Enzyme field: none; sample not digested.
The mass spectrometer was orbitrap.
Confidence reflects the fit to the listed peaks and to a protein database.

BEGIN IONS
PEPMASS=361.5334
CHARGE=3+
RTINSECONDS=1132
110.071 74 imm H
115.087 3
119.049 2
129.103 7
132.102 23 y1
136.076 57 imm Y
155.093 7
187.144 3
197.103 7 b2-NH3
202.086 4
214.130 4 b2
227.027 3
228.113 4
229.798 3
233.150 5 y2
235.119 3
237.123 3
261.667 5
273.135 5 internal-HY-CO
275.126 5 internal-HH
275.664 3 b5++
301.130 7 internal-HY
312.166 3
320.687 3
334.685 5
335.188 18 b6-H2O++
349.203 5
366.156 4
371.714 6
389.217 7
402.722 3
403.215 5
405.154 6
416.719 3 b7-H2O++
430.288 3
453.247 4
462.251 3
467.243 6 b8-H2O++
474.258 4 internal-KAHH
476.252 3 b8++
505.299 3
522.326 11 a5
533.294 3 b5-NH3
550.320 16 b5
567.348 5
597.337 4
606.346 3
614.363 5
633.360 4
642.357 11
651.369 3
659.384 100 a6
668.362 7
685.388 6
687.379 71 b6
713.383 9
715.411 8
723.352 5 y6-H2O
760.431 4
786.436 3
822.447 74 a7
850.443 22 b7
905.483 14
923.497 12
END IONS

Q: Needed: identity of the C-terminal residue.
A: Leucine or isoleucine [L/I].

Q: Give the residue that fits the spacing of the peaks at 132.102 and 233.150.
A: The spacing of 101.048 matches threonine (T), whose residue mass is 101.048.

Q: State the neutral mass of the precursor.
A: That works out to 1081.578 Da: (m/z − 1.00728) × 3.

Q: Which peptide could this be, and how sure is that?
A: GRKAHHYTI
Conf.: 0.99